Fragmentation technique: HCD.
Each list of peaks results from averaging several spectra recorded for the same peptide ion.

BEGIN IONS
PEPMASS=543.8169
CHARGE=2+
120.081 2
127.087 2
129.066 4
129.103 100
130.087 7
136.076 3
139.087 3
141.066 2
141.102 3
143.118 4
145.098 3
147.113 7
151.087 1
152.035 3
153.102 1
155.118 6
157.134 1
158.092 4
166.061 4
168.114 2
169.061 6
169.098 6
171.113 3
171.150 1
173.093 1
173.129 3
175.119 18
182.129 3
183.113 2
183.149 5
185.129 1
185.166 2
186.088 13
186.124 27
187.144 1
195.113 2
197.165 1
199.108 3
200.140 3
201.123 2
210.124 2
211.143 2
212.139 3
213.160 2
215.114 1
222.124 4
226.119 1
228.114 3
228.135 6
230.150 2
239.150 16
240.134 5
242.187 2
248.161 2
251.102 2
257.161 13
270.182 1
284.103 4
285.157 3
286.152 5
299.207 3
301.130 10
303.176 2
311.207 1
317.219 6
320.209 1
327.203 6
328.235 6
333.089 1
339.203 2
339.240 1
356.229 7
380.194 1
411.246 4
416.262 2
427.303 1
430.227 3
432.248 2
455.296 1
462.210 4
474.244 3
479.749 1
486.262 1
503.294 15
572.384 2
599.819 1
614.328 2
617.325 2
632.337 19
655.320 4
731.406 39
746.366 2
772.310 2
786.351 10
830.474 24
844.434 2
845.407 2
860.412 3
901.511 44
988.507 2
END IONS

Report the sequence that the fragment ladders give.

A precursor at m/z 543.8169 with charge 2+ means a neutral mass of 1085.619 Da.

y ladder (C-terminus first), start = water + proton (19.018):
y1 175.119: +156.101 = R
y2 303.176: +128.057 = Q
y3 416.262: +113.086 = L/I
y4 503.294: +87.032 = S
y5 632.337: +129.043 = E
y6 731.406: +99.069 = V
y7 830.474: +99.068 = V
y8 901.511: +71.037 = A
From the end of the y ladder to the whole peptide (MH+): 185.12 = tentatively G + K, order unknown

In the b series, reading runs from the N-terminus and begins at a proton (1.007):
b2 186.124: +185.117 = tentatively G + K, order unknown
b3 257.161: +71.037 = A
b4 356.229: +99.068 = V
b5 455.296: +99.067 = V

Sequence with mass gaps: [gap 185.117]AVVESLQR. Each L may be isoleucine.

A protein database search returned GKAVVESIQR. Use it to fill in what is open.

GK accounts for the 185.117 gap (calc. 185.116).
Whole peptide: calculated 1085.619 Da, measured 1085.619.

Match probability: 0.99
Annotation: 901.511 -> y8; 731.406 -> y6; 186.124 -> b2; 830.474 -> y7; 632.337 -> y5; 175.119 -> y1; 239.150 -> b3-H2O; 503.294 -> y4; 257.161 -> b3; 356.229 -> b4; 169.098 -> b2-NH3; 328.235 -> a4; 240.134 -> b3-NH3; 286.152 -> y2-NH3; 143.118 -> internal-AV-CO; 158.092 -> y1-NH3; 200.140 -> internal-KA; 299.207 -> internal-KAV; 171.113 -> internal-AV; 173.129 -> internal-SI-CO; 183.113 -> internal-SI-H2O; 201.123 -> internal-SI; 303.176 -> y2; 416.262 -> y3; 339.203 -> b4-NH3; 168.114 -> b2-H2O; 614.328 -> y5-H2O; 270.182 -> internal-AVV; 427.303 -> a5; 455.296 -> b5